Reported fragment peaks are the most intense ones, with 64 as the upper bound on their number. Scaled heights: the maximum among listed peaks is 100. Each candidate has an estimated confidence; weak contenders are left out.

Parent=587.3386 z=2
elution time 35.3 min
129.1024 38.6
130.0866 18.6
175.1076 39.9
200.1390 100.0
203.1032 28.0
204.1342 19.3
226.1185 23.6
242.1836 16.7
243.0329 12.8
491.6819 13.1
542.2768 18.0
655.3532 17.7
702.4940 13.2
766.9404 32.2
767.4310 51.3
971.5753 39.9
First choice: TTGELLEILKG (0.60)
Observed mass: 1172.663 Da
Ion assignments:
y2 204.1342
y9 971.5753
b2 203.1032
a2 175.1076

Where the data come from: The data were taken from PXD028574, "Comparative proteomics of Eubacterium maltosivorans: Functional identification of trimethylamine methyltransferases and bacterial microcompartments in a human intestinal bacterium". The material is from Eubacterium maltosivorans. Sample conditions: material: cells; medium: basal medium with 2.5 g/L peptone and 2.5 g/L yeast extract; time: late exponential phase. Cleaved with trypsin. Recorded with HCD fragmentation (instrument: Orbitrap Exploris 480).